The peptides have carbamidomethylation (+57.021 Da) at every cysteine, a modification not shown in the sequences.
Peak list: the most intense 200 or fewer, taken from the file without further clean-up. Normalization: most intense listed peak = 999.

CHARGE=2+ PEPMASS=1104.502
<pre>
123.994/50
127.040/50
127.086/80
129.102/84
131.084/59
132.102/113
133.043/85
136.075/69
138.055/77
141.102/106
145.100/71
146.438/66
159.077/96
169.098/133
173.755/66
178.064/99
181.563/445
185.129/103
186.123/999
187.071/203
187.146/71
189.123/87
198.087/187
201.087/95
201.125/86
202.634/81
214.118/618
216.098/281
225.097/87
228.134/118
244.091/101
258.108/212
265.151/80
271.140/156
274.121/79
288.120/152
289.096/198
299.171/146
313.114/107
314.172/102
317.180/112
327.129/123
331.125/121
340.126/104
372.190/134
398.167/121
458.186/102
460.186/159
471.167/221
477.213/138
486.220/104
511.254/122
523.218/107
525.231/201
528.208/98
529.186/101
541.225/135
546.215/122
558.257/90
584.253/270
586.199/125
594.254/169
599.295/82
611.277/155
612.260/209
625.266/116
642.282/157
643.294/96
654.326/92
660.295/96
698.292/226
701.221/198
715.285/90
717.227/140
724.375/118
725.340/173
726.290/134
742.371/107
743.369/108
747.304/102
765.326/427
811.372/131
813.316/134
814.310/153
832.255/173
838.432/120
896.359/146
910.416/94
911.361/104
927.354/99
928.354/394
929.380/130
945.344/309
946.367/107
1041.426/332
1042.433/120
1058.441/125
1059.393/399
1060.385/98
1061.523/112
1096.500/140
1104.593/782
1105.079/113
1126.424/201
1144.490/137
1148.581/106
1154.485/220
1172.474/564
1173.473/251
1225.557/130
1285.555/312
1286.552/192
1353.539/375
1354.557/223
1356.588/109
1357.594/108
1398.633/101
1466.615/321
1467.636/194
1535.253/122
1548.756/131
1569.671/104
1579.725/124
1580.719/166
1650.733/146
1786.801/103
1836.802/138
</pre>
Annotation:
ion	m/z
y4	541.225
y6 +HS	765.326
y7 +M	896.359
y9 +DD	1126.424
y11 +NL	1353.539
y12 +I	1466.615
y13 +L	1579.725
y14 +A	1650.733
y16 +GE	1836.802
b2 +NV	214.118
b3 +G	271.140
b4 +T	372.190
b6 +GE	558.257
b8 +AL	742.371
b15	1580.719
y4-H2O	523.218
y6-H2O	747.304
b7-H2O	611.277
b7-NH3	612.260
b8-H2O	724.375
b8-NH3	725.340
b9-NH3	838.432
a2	186.123
GTG-H2O internal	198.087
GTG internal	216.098
GEA internal	258.108
TGE internal	288.120
EAL internal	314.172
HSD internal	340.126
NLDD internal	458.186
DMHS internal	471.167
immonium Y	136.075
Best match: NVGTGEALINLDDMHSDMIY
Assignment confidence: almost certain, 99%
Close rivals: none found
Monoisotopic mass: 2206.9875 Da
Explained intensity: 32%
Cleavages seen: 12 of 19
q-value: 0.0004
Species: Homo sapiens
Order taken from the database: N1-V2, G5-E6, N10-L11, D17-Y20

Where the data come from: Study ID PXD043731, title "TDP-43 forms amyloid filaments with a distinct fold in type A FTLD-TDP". Sample from Homo sapiens. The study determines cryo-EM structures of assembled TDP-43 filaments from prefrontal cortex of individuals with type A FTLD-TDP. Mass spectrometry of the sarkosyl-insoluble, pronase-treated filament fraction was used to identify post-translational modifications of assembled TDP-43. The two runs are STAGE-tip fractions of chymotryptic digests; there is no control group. Peptides were produced with chymotrypsin as the protease. MS/MS on Orbitrap Eclipse, fragmentation by HCD.